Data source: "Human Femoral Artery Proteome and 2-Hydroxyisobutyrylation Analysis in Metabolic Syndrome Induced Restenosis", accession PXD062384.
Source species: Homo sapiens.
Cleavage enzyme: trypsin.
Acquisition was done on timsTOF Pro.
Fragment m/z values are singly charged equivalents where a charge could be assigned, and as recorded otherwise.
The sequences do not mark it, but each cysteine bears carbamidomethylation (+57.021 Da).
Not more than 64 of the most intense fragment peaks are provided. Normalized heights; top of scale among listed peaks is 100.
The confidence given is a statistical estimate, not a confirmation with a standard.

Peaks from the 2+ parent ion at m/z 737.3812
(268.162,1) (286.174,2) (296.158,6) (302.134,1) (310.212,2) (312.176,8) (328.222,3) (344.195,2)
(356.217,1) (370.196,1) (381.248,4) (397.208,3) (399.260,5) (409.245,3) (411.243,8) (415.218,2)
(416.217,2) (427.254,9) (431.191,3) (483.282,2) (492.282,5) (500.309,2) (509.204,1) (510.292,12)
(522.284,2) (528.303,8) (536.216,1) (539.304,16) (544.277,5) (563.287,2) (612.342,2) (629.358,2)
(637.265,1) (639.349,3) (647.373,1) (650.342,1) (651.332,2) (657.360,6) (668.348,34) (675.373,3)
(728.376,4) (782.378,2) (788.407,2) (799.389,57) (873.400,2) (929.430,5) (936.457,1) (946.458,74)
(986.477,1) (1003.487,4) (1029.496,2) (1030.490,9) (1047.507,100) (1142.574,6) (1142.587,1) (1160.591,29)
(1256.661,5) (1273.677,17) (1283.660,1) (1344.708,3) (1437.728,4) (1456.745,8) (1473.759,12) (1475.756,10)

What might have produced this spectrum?
1. EALLTFMEQVHR - 99%

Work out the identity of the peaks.
312.176 → y2
411.243 → y3
539.304 → y4
668.348 → y5
799.389 → y6
946.458 → y7
1047.507 → y8
1160.591 → y9
1273.677 → y10
1344.708 → y11
427.254 → b4
528.303 → b5
675.373 → b6
522.284 → y4-NH3
650.342 → y5-H2O
929.430 → y7-NH3
1029.496 → y8-H2O
1030.490 → y8-NH3
1142.574 → y9-H2O
1256.661 → y10-NH3
296.158 → b3-H2O
409.245 → b4-H2O
510.292 → b5-H2O
657.360 → b6-H2O
788.407 → b7-H2O
286.174 → a3
399.260 → a4
500.309 → a5
647.373 → a6
728.376 → prec-H2O^2
1473.759 → prec
310.212 → int. LLT-H2O
328.222 → int. LLT
509.204 → int. TFME
536.216 → int. FMEQ

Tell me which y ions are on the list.
y2, y3, y4, y5, y6, y7, y8, y9, y10 and y11.

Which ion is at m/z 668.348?
The ion at m/z 668.348 is y5, corresponding to the last 5 residues (EQVHR), charge 1+.

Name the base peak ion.
m/z 1047.507 is labelled y8, which refers to the last 8 residues (TFMEQVHR), charge 1+.

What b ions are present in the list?
b4, b5 and b6.